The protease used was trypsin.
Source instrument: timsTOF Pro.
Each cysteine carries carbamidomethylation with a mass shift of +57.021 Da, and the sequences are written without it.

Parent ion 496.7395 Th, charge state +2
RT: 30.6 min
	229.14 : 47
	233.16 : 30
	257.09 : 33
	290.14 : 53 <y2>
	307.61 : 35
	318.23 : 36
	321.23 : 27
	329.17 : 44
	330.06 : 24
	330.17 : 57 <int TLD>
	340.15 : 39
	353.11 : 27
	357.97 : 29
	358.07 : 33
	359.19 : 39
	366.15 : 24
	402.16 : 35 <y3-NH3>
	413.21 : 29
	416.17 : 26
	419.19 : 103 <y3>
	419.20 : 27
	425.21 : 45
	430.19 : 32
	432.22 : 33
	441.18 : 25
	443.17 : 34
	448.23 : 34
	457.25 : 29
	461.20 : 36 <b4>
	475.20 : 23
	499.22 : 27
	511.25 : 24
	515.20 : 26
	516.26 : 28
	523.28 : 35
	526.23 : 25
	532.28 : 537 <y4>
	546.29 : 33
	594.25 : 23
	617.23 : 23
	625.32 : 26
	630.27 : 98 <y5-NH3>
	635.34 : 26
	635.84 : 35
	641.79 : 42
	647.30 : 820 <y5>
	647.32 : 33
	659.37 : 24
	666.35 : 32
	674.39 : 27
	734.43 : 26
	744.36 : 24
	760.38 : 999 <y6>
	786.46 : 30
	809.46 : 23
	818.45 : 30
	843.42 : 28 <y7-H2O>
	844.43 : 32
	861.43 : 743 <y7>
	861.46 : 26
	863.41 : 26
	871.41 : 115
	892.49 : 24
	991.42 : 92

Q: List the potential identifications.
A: MTLDIEDR - 99%

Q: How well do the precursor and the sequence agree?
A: Error 0.0 ppm vs. calculated m/z 496.7395.

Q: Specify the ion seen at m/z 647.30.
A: The peak at m/z 647.30 is assigned to y5, which represents the last 5 residues (DIEDR), charge 1+.

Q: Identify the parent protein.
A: SMc04008-like domain-containing protein (CCNA_01566, A0A0H3C8A5), residues 1 to 8.

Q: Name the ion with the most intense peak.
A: The ion y6 accounts for m/z 760.38: the last 6 residues (LDIEDR), charge 1+.